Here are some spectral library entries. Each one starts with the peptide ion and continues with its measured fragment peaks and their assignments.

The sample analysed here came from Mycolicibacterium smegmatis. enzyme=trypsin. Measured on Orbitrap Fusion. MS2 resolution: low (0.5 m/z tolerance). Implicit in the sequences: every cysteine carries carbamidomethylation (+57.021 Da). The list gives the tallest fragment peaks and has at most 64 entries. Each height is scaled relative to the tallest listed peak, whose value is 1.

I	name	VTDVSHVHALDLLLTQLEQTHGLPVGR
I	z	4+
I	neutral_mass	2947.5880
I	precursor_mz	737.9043
#m/e,abundance,Annotation
128.1,0.166,
129.1,0.246,
169.1,1.000,
173.1,0.340,a2
175.2,0.177,y1
185.2,0.168,
187.1,0.211,
197.2,0.322,
201.1,0.224,b2
215.1,0.158,
217.2,0.140,
232.1,0.168,y2
245.2,0.189,
298.2,0.142,b3-H2O
316.1,0.180,b3
326.2,0.262,
333.2,0.173,
344.2,0.148,
358.2,0.159,
428.3,0.654,y4
429.3,0.187,y4 isotope
438.4,0.133,b8^2
441.2,0.355,
446.4,0.241,
448.9,0.145,
488.0,0.190,
505.3,0.211,
529.5,0.184,
538.2,0.340,
539.1,0.157,
547.4,0.517,y10^2
588.0,0.854,b11^2
598.4,0.409,y6
599.4,0.152,y6 isotope
601.0,0.182,
604.0,0.193,y11^2
644.7,0.340,b12^2
659.5,0.227,
684.4,0.146,
694.5,0.642,
695.4,0.306,
700.4,0.245,
718.7,0.253,y13^2
735.4,0.296,y7
748.4,0.150,b14-H2O^2
749.5,0.130,
793.6,0.336,
813.4,0.349,
814.4,0.206,
831.4,0.186,y15^2
836.5,0.207,y8
838.5,0.130,
896.6,0.281,
908.5,0.373,
909.6,0.219,
914.5,0.153,
946.5,0.147,b9 or y9-H2O
960.5,0.206,
978.5,0.243,
1037.6,0.716,y19^2
1038.6,0.524,
1093.6,0.185,y10
1233.7,0.453,
1234.7,0.292,
END
Confidence: very strong

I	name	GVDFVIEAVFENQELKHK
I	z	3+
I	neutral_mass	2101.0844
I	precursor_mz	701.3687
#m/e,abundance,Annotation
120.2,0.238,immonium F
129.1,1.000,a2 or y1-H2O
130.1,0.405,
136.1,0.498,
143.1,0.221,
147.1,0.321,y1
157.1,0.513,b2
159.0,0.326,
171.1,0.247,
175.1,0.590,
183.1,0.281,
185.2,0.430,
187.0,0.417,
193.2,0.288,
200.2,0.264,
201.2,0.484,
209.1,0.856,
211.1,0.237,
215.2,0.294,
221.1,0.293,
227.1,0.239,
229.1,0.315,
235.1,0.246,
237.2,0.461,
263.1,0.335,
272.1,0.410,b3
284.2,0.309,y2
288.3,0.237,
329.2,0.337,
330.1,0.313,
341.2,0.287,
348.2,0.281,
362.1,0.277,
376.2,0.298,
404.2,0.248,
419.1,0.222,b4
431.3,0.248,
483.3,0.233,
497.2,0.250,
502.3,0.317,
505.3,0.434,
535.2,0.247,
556.4,0.255,
565.3,0.219,
599.4,0.230,
602.1,0.380,
603.3,0.297,
613.1,0.292,
614.1,0.345,
636.7,0.294,y10^2
663.4,0.343,
664.6,0.301,
689.3,0.232,
695.7,0.268,prec-H2O^3
711.2,0.301,
736.4,0.351,y12^2
843.0,0.229,
872.5,0.535,
873.6,0.401,
924.5,0.257,
973.7,0.222,y16^2
1009.5,0.462,
1010.6,0.252,
1172.7,0.317,y9
END
Confidence: very strong

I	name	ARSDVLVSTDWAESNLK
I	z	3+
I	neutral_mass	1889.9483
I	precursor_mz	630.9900
#m/e,abundance,Annotation
129.1,0.101,
130.1,0.139,y1-NH3
136.1,0.185,
147.2,0.155,y1
159.2,0.476,immonium W
171.0,0.108,
173.1,0.209,
175.1,0.121,
183.1,0.089,
185.2,0.111,
189.0,0.107,
199.2,0.234,
211.2,0.097,
227.2,0.079,
233.1,0.181,
241.1,0.073,
260.1,0.137,
261.0,0.075,
284.4,0.083,
286.2,0.168,
298.2,0.079,b3-NH3
315.1,0.077,b3
321.5,0.073,
402.2,0.071,a4
430.1,0.223,
431.3,0.090,
443.4,0.078,y4-H2O
461.2,0.213,y4
468.3,0.108,
501.4,0.104,
529.4,0.512,b5
530.3,0.092,b5 isotope
531.3,0.133,
549.9,0.810,
572.3,0.093,y5-H2O
590.4,0.177,y5
616.3,0.101,
622.4,0.109,
642.4,1.000,b6
643.4,0.139,
661.4,0.397,y6
662.4,0.113,y6 isotope
701.2,0.096,
711.5,0.082,
713.5,0.130,a7
721.4,0.139,
741.4,0.434,b7
742.4,0.112,b7 isotope
791.5,0.198,
828.5,0.094,b8
829.6,0.089,
832.3,0.082,y15^2
834.4,0.074,
847.5,0.292,y7
848.5,0.141,y7 isotope
904.6,0.098,
962.5,0.129,y8
1001.7,0.780,
1002.6,0.074,
1034.6,0.111,
1044.6,0.287,b10
1045.5,0.147,b10 isotope
1150.5,0.104,y10
1151.7,0.087,
END
Confidence: very strong

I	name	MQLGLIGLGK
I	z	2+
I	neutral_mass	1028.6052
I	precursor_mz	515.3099
#m/e,abundance,Annotation
129.2,0.218,y1-H2O
130.1,0.188,
143.1,0.156,
149.1,0.640,
155.0,0.235,
156.1,0.103,
157.1,0.197,
158.0,0.137,
159.1,0.115,
171.1,0.100,
173.1,0.606,
174.1,0.115,
175.2,0.443,
185.2,0.219,
186.2,0.130,
201.1,0.747,
202.1,0.162,
204.2,0.439,y2
243.1,0.367,b2-NH3
260.1,0.823,b2
272.1,0.331,
273.2,0.106,
284.2,0.228,
288.2,0.152,
313.2,0.107,
338.2,0.108,
339.2,0.121,
341.3,0.275,
356.3,0.148,y4-H2O or b3-NH3
374.2,0.746,y4
375.1,0.105,y4 isotope
395.3,0.101,
401.2,0.170,
409.2,0.181,
425.2,0.099,
426.3,0.152,
440.9,0.200,
454.3,0.210,
484.4,0.154,
487.4,0.319,y5
522.4,0.110,
539.5,0.103,
548.3,0.223,
549.2,0.193,
565.4,0.102,
585.7,0.099,
600.4,0.113,y6
643.5,0.277,
644.5,0.439,
645.5,0.130,
657.4,0.466,y7
658.3,0.125,y7 isotope
661.5,0.111,
662.4,0.209,
720.4,0.109,
756.6,0.163,
757.5,0.318,
758.5,0.150,
770.6,0.646,y8
771.6,0.156,y8 isotope
827.5,0.174,
828.6,1.000,
829.6,0.295,
881.5,0.107,y9-NH3
END
Confidence: very strong

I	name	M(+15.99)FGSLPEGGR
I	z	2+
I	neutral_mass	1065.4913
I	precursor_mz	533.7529
#m/e,abundance,Annotation
129.1,0.133,
130.1,0.095,
136.0,0.059,
147.2,0.057,
149.0,0.319,
157.2,0.121,y1-H2O
167.0,0.136,
173.2,0.063,
175.1,0.195,y1
181.1,0.074,
185.1,0.111,
203.0,0.171,
213.0,0.081,
217.2,0.057,
221.1,1.000,
222.1,0.204,
223.1,0.095,
225.1,0.643,
226.1,0.131,
227.1,0.131,
231.2,0.056,
232.2,0.126,y2
234.1,0.057,
239.0,0.311,
245.1,0.080,
247.2,0.058,
248.2,0.057,
267.1,0.262,a2
281.1,0.267,
289.2,0.157,y3
290.2,0.154,
295.1,0.250,b2
299.1,0.281,
352.0,0.087,b3
355.1,0.083,
356.2,0.095,
366.3,0.075,
370.3,0.107,
373.4,0.070,
381.0,0.133,
427.4,0.082,
430.0,0.154,
439.1,0.077,b4
479.1,0.125,
498.3,0.103,y5-NH3
501.9,0.205,
515.3,0.597,y5
524.4,0.104,
527.3,0.111,
565.7,0.094,
591.0,0.086,
628.2,0.132,y6
646.5,0.144,
647.3,0.053,
663.7,0.071,
708.6,0.057,
715.5,0.103,y7
761.5,0.172,
772.4,0.328,y8
858.4,0.084,
859.4,0.057,
919.8,0.059,
929.4,0.068,
1005.6,0.065,
END
Confidence: very strong